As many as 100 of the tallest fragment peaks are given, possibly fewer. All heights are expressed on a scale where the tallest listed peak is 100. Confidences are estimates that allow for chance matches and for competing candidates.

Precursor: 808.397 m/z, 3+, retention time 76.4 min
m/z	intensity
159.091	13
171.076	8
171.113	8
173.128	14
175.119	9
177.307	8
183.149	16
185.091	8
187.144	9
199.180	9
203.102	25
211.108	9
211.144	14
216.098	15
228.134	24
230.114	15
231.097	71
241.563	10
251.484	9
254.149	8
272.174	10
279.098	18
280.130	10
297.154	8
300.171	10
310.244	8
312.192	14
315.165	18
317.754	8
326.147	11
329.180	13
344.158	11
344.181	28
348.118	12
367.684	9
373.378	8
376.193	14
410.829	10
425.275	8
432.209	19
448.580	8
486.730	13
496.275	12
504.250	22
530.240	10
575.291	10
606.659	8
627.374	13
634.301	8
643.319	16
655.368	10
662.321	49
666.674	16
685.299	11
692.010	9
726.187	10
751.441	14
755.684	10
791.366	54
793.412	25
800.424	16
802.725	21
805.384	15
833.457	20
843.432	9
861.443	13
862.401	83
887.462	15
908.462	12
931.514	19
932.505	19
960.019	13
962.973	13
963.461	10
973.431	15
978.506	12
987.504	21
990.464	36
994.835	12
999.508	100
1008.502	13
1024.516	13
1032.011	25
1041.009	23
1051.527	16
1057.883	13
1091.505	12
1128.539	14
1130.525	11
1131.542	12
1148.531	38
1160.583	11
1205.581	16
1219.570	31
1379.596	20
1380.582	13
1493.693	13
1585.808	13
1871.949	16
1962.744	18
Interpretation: TELPLTLYLC[Carbamidomethyl]AGTQAESAQSNR
Estimated probability: 0.99
Modified residues: carbamidomethylation on C10 | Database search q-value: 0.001 | Organism: Homo sapiens | Stretches of unproven order: T1-E2, P4-T6, L7-Y8, S20-N21
Peak labels:
175.119: y1
203.102: a2
230.114: AGT internal
231.097: b2
312.192: PLT internal
344.181: b3
376.193: y3
425.275: LPLT internal
486.730: y9-H2O++
504.250: y4
575.291: y5
627.374: a6
655.368: b6
662.321: y6
791.366: y7
802.725: precursor-NH3+++
862.401: y8
931.514: b8
973.431: y9-NH3
990.464: y9
1091.505: y10
1130.525: y11-H2O
1148.531: y11
1219.570: y12
1379.596: y13

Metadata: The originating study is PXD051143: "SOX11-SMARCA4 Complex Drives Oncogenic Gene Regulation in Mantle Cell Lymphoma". In terms of species, the sample is from Homo sapiens. Experimental condition: strain: JVM2; material: nuclear protein extract; genotype: BioID2-SOX11 fusion; treatment: doxycycline 0.1 ug/mL and biotin 50 uM; time: 24 h; extract: streptavidin pull-down of biotinylated proteins. The enzyme used for digestion was trypsin. Mass spectrometer Orbitrap Fusion Lumos, fragmentation HCD.